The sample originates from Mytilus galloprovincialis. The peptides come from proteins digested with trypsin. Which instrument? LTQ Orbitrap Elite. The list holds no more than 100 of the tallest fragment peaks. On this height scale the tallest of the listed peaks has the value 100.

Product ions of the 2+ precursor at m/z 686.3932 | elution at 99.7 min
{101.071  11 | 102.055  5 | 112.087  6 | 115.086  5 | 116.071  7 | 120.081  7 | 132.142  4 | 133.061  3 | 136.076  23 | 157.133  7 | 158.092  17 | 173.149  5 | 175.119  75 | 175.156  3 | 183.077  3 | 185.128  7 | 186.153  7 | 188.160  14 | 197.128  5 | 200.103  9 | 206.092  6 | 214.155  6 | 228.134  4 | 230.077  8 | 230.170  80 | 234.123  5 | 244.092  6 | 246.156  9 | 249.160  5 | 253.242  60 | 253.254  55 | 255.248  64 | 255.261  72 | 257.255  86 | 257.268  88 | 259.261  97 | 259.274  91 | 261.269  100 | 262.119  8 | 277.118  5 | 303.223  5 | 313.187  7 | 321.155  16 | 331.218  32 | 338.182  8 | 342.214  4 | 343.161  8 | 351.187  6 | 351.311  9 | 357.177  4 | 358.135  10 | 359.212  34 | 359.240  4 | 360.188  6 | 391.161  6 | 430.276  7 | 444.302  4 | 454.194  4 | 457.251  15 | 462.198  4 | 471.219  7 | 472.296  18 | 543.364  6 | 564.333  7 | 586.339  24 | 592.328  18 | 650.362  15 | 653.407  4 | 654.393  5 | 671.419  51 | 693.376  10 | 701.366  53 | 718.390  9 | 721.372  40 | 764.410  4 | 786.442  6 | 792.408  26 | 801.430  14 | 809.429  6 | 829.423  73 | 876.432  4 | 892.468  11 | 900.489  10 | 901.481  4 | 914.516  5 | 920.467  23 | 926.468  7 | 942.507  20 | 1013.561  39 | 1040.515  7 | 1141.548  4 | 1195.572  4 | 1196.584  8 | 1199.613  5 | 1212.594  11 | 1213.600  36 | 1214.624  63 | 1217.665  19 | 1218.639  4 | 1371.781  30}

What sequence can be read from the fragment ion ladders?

The precursor at m/z 686.3932, charge 2+, has a neutral mass of 1370.772 Da.

The y series goes from the C-terminus, and its starting value is water plus a proton (19.018):
y1 175.119: +156.101 = R
y2 246.156: +71.037 = A
y3 359.240: +113.084 = L/I
y4 430.276: +71.036 = A
y5 543.364: +113.088 = L/I
y6 671.419: +128.055 = Q
y7 786.442: +115.023 = D
y8 900.489: +114.047 = N
Remainder from the last y ion to MH+: 471.29 = a gap, perhaps E + L/I, after taking off the terminal +229.16

The b series is read from the N-terminus and starts from a proton (1.007):
b1 359.212: +358.205 = E with the terminal +229.16
b2 472.296: +113.084 = L/I
b3 586.339: +114.043 = N
b4 701.366: +115.027 = D
b5 829.423: +128.057 = Q
b6 942.507: +113.084 = L/I

The peptide that matches is [TMT6plex]-ELNDQIAIAR, with a calculated mass of 1370.772 Da. Note that the steps do not separate L from I.

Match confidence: 0.99
Marked peaks:
  101.071 Q immonium
  102.055 E immonium
  112.087 R-NH3 immonium
  158.092 y1-NH3
  175.119 y1
  230.170 whole tag
  246.156 y2
  313.187 int(QIA)
  331.218 a1
  342.214 y3-NH3
  343.161 int(LND)
  357.177 int(DQI)
  358.135 int(NDQ)
  359.212 b1
  359.240 y3
  430.276 y4
  444.302 a2
  471.219 int(LNDQ)
  472.296 b2
  543.364 y5
  586.339 b3
  654.393 y6-NH3
  671.419 y6
  701.366 b4
  786.442 y7
  801.430 a5
  829.423 b5
  900.489 y8
  914.516 a6
  942.507 b6
  1371.781 precursor
Likely also present: [TMT6plex]-TNFEAQIYR/2 at m/z 685.87, with y2 338.182, b3 592.328, y5 650.362, b4 721.372, b5 792.408, b6 920.467, y7 926.468, y8 1040.515